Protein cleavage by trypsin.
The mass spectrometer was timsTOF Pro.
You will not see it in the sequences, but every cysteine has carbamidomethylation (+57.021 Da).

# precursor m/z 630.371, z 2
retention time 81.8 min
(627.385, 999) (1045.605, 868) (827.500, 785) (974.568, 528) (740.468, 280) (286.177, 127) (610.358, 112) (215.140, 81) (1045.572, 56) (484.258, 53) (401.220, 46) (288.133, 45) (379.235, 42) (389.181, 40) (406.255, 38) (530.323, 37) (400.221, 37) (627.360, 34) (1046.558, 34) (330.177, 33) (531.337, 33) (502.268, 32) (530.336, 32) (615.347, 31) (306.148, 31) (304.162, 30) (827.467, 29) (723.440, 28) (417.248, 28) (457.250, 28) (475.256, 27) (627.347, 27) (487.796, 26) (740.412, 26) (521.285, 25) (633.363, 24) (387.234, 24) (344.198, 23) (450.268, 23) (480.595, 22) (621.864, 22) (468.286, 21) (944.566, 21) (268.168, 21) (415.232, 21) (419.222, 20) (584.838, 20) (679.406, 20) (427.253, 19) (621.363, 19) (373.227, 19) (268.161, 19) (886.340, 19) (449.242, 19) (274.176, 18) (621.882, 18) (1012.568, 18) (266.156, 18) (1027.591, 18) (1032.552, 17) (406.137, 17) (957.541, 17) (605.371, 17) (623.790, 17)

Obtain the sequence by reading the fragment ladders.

Precursor m/z = 630.371, charge = 2+, neutral mass = 1258.727 Da.

For the y series, read from the C-terminus and start from water plus a proton (19.018):
y2 304.162: +285.144 = a gap that fits E + R, or V + W (order open)
y3 417.248: +113.086 = L/I
y4 530.336: +113.088 = L/I
y5 627.385: +97.049 = P
y6 740.468: +113.083 = L/I
y7 827.500: +87.032 = S
y8 974.568: +147.068 = F
y9 1045.605: +71.037 = A
End of the y ladder to MH+: 214.13 = a gap that fits L/I + T (order open)

b series, N-terminal residue first, counted from a proton (1.007):
b2 215.140: +214.133 = a gap that fits L/I + T (order open)
b3 286.177: +71.037 = A
b(n) 633.363: +347.186 = a gap (residues unknown)

Combined: <214.133>AFSLPLL<285.144>. These steps give only the mass of each gap. Leu and Ile weigh the same, so both are written L.

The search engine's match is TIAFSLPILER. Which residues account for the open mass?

TI weighs 214.132, for the gap of 214.133.
ER weighs 285.144, for the gap of 285.144.
Peptide mass: 1258.729 Da (calculated).

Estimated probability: 98%
Peak assignments: b2 = 215.140, b3-H2O = 268.168, b3 = 286.177, internal AFS-H2O = 288.133, y2 = 304.162, internal AFS = 306.148, y3-NH3 = 400.221, b4-H2O = 415.232, y3 = 417.248, b5-H2O = 502.268, y4 = 530.336, a6 = 605.371, y5-NH3 = 610.358, b6-H2O = 615.347, parent-H2O²⁺ = 621.363, parent-NH3²⁺ = 621.864, y5 = 627.385, b6 = 633.363, y6-NH3 = 723.440, y6 = 740.468, y7 = 827.500, y8-NH3 = 957.541, y8 = 974.568, y9-H2O = 1027.591, y9 = 1045.605